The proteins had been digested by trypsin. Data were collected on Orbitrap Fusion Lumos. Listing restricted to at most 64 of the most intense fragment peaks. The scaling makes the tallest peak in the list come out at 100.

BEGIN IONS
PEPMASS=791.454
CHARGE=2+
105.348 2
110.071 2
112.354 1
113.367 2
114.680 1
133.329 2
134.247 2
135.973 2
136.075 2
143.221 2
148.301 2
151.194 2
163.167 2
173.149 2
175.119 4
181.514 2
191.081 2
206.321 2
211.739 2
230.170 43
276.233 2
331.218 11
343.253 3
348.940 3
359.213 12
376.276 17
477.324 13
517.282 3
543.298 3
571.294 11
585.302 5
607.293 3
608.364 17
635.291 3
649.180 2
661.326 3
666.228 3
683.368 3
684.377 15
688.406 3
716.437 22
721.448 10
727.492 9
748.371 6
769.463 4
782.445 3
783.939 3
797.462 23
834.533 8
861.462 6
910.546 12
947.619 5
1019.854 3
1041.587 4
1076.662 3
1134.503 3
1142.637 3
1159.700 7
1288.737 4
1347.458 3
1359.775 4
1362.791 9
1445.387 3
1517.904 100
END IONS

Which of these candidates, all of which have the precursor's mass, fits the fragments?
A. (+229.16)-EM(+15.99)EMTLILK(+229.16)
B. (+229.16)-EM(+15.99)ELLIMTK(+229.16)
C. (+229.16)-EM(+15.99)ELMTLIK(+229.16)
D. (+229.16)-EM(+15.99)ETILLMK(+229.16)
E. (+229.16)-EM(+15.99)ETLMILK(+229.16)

Answer: B

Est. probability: 99%
Peak labels:
230.170 → whole tag
797.462 → b5-CH4SO
376.276 → y1
608.364 → y3
684.377 → b4-CH4SO
477.324 → y2
910.546 → b6-CH4SO
359.213 → b1
571.294 → b3-CH4SO
331.218 → a1
721.448 → y4
834.533 → y5
1159.700 → y8-CH4SO
861.462 → b5
748.371 → b4
947.619 → y6
1041.587 → b7-CH4SO
1076.662 → y7
607.293 → a3
635.291 → b3
782.445 → precursor-H2O(2+)
1142.637 → b8-CH4SO